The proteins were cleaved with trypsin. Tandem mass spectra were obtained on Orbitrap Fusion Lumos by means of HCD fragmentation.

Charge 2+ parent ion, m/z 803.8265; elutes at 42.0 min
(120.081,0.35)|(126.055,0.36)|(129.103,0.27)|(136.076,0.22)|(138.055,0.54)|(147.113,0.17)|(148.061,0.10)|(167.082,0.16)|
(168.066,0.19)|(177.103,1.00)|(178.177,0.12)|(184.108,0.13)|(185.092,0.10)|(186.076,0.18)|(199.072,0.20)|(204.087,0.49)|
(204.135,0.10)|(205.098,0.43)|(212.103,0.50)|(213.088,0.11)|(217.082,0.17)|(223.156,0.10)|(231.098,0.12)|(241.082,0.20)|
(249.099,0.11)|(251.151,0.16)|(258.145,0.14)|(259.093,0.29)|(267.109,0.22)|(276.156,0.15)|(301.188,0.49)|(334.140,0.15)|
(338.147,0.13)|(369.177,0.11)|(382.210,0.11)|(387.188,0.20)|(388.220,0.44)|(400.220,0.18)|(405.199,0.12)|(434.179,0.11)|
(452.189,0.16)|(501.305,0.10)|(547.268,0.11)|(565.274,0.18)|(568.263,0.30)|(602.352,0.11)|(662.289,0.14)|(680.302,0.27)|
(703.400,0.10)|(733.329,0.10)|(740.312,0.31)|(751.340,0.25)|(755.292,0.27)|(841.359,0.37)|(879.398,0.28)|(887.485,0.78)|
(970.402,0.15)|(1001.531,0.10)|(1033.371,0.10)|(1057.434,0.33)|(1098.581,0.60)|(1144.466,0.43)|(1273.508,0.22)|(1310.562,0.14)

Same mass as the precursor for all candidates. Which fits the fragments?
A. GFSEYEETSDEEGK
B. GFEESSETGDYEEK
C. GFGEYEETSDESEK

Choose B, GFEESSETGDYEEK.

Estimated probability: 0.99
Ion assignments:
- 177.103: a2
- 1144.466: y10
- 205.098: b2
- 841.359: y7
- 120.081: imm F
- 1057.434: y9
- 740.312: y6
- 568.263: y4
- 129.103: y1-H2O
- 1273.508: y11
- 136.076: imm Y
- 387.188: y3-H2O
- 147.113: y1
- 334.140: b3
- 970.402: y8
- 276.156: y2
- 258.145: y2-H2O
- 405.199: y3